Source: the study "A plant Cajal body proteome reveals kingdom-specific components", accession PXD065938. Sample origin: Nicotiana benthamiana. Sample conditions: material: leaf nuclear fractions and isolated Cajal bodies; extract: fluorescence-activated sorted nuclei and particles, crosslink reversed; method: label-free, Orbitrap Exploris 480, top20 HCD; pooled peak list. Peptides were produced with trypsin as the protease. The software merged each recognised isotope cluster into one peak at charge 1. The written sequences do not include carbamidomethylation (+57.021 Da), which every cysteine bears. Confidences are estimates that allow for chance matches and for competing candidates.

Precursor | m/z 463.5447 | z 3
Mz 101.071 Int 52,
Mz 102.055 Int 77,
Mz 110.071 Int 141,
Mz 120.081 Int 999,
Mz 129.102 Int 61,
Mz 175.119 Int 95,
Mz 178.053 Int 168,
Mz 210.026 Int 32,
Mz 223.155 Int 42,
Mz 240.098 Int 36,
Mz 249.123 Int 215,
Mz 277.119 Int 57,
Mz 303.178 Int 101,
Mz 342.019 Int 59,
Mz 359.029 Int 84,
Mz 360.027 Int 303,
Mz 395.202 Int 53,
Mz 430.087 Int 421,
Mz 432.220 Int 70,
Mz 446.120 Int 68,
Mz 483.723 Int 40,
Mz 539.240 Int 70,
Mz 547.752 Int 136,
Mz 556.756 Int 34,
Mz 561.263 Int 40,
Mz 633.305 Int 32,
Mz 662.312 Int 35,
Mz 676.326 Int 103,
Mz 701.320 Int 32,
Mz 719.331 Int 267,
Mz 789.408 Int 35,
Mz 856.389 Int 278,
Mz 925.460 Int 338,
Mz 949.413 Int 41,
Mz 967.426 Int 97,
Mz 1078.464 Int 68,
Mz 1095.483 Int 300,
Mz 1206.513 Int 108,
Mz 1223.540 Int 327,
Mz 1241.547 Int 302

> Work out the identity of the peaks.
175.119 → y1+ +R
303.178 → y2+ +Q
432.220 → y3+ +E
561.263 → y4+ +E
662.312 → y5+ +T
719.331 → y6+ +G
856.389 → y7+ +H
556.756 → y9++ +QQ
1241.547 → y10+ +E
277.119 → b2+ +FE
701.320 → y6-H2O+
967.426 → y8-NH3+
483.723 → y8-H2O++
1095.483 → y9-NH3+
547.752 → y9-H2O++
1223.540 → y10-H2O+
249.123 → a2+
101.071 → immonium Q
102.055 → immonium E
110.071 → immonium H
120.081 → immonium F

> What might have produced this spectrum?
FEQQHGTEEQR (99%)

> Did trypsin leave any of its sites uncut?
It has none.

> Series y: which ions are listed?
y1, y2, y3, y4, y5, y6, y7, y9 and y10.

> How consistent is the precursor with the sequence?
Calculated m/z 463.5445 implies an error of +0.4 ppm.